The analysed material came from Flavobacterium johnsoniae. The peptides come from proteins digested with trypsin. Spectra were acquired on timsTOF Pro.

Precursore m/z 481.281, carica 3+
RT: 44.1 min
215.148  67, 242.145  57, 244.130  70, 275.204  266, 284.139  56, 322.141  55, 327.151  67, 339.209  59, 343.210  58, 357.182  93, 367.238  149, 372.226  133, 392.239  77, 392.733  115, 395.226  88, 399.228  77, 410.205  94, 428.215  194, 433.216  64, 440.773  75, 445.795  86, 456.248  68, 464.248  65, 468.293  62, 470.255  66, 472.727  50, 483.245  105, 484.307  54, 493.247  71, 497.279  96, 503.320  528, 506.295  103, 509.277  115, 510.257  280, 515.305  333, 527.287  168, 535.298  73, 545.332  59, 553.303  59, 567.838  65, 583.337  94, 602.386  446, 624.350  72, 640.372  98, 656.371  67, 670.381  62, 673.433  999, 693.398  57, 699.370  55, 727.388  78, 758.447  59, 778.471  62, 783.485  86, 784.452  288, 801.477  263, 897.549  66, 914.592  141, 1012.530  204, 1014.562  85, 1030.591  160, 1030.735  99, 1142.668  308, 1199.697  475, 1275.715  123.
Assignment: ELGIDLQAVLDKK
Conf.: 0.99
Mods: none; Theoretical neutral mass: 1440.8188 Da; Share of listed intensity explained: 58%; Bonds covered: 8 of 12; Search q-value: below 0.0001; Source protein: Proton-dependent oligopeptide transporter, POT family (SAMN05444388_101521, A0A1M6QRT1); Taxon: Flavobacterium johnsoniae; Observed mass: 1440.821 Da; Order taken from the database: E1-L2, D5-L6, L10-D11
Peak annotations: 244.130 -> int DK | 275.204 -> y2 | 372.226 -> y3-H2O | 392.239 -> y7-H2O^2 | 392.733 -> y7-NH3^2 | 395.226 -> b4-H2O | 428.215 -> int DLQA | 503.320 -> y4 | 506.295 -> y9-H2O^2 | 510.257 -> b5-H2O | 515.305 -> y9^2 | 602.386 -> y5 | 673.433 -> y6 | 783.485 -> y7-H2O | 784.452 -> y7-NH3 | 801.477 -> y7 | 897.549 -> y8-NH3 | 1142.668 -> y10 | 1199.697 -> y11